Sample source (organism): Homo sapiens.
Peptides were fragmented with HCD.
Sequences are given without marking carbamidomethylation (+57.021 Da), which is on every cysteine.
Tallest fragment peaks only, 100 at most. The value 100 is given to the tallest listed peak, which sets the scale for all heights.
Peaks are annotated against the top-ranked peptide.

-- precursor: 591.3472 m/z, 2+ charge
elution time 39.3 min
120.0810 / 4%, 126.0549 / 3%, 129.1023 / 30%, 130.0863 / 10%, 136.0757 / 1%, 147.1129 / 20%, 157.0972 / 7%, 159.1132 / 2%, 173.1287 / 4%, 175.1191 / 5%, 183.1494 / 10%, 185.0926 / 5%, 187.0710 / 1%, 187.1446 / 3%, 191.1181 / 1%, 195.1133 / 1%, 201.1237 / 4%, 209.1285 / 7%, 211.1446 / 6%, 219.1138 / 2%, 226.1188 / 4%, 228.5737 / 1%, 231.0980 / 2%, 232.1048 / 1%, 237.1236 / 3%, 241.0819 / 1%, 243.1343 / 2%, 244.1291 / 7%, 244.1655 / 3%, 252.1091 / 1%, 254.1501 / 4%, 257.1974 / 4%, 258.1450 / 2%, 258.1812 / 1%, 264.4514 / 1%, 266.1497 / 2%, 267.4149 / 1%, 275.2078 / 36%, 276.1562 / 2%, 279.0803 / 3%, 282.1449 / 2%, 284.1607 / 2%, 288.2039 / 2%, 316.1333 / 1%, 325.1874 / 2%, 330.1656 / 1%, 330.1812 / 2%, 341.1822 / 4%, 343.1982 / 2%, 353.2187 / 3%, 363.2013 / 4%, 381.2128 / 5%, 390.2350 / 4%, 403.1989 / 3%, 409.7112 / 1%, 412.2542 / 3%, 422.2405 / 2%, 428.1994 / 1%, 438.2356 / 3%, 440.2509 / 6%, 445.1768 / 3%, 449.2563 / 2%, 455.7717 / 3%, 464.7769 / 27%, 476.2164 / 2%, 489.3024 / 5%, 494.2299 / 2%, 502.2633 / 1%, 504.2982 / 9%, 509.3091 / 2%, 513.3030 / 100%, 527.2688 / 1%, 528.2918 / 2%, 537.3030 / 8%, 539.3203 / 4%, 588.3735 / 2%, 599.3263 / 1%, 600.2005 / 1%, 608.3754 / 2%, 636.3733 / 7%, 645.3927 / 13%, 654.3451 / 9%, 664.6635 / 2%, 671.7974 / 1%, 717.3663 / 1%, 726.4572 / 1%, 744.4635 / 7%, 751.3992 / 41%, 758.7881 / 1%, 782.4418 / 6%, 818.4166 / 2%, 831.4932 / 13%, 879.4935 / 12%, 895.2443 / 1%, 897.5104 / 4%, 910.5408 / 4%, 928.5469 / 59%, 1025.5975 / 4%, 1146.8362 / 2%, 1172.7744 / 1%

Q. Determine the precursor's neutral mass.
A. The calculation (m/z − 1.00728) × 2 returns 1180.680 Da.

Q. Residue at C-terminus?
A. Lysine, K.

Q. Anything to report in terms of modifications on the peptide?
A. Yes. What should be reported: carbamylation on the N-terminus.

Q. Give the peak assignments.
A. a(1) at 129.1023, y(1)-17 at 130.0863, y(1) at 147.1129, b(1) at 157.0972, int(PS) at 185.0926, int(PP) at 195.1133, int(DK) at 244.1291, b(2) at 254.1501, y(2)-18 at 257.1974, y(2)-17 at 258.1812, int(PSV-18) at 266.1497, y(2) at 275.2078, int(PPS) at 282.1449, int(PSV) at 284.1607, int(PSVG) at 341.1822, int(VDK) at 343.1982, int(PPSV) at 381.2128, y(3) at 390.2350, b(4) at 438.2356, int(PSVGV) at 440.2509, y(9)-18^2 at 455.7717, y(9)^2 at 464.7769, y(4) at 489.3024, y(10)-18^2 at 504.2982, a(5) at 509.3091, y(10)^2 at 513.3030, b(5) at 537.3030, int(PSVGVV) at 539.3203, y(5) at 588.3735, y(6) at 645.3927, y(7)-18 at 726.4572, y(7) at 744.4635, y(8) at 831.4932, y(9)-18 at 910.5408, y(9) at 928.5469, y(10) at 1025.5975

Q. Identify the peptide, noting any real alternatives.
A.
1. (carb)-LPPSVGVVDKK (prob. 99%)

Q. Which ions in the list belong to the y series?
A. y1, y2, y3, y4, y5, y6, y7, y8, y9 and y10.

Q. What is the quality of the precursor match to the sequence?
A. The computed m/z is 591.3481; the error is therefore -1.5 ppm.

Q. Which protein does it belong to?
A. SERPINE1 mRNA-binding protein 1 (SERBP1, Q8NC51), residues 82 to 92.

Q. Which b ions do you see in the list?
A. b1, b2, b4 and b5.